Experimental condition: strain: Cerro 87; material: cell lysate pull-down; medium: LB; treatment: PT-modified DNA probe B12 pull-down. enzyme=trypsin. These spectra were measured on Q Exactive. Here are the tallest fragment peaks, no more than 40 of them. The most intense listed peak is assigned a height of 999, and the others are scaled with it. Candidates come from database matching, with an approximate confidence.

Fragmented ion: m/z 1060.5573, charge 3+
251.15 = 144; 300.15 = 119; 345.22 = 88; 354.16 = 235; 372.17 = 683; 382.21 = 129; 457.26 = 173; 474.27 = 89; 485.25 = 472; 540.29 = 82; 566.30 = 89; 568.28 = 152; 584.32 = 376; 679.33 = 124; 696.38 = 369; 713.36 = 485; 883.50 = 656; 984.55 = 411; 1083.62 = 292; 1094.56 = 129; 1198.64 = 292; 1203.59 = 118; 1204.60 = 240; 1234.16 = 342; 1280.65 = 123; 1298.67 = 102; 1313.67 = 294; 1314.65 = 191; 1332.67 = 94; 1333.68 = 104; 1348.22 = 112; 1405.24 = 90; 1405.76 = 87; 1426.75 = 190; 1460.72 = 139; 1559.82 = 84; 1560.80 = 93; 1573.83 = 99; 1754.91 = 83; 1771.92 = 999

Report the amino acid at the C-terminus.
Arginine, R.

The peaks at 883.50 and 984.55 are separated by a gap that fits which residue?
The spacing comes out at 101.05. That corresponds to threonine (T), residue mass 101.05.

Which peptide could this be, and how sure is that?
1. FSHLVEPGLNWKPTFIDDVTPVNVEAVR (0.99)

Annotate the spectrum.
345.22: y3, 474.27: y4, 883.50: y8, 984.55: y9, 1083.62: y10, 1198.64: y11, 1313.67: y12, 1426.75: y13, 1573.83: y14, 1771.92: y16, 1234.16: y22^2, 1298.67: y23^2, 1348.22: y24^2, 372.17: b3, 485.25: b4, 584.32: b5, 713.36: b6, 1094.56: b10, 1280.65: b11, 1754.91: y16-17, 354.16: b3-18, 457.26: a4, 251.15: internal-HL, 300.15: internal-VEA, 382.21: internal-PGLN, 568.28: internal-PGLNW, 696.38: internal-PGLNWK

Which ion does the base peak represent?
Identity of m/z 1771.92: y16 - the last 16 residues (PTFIDDVTPVNVEAVR), charge 1+.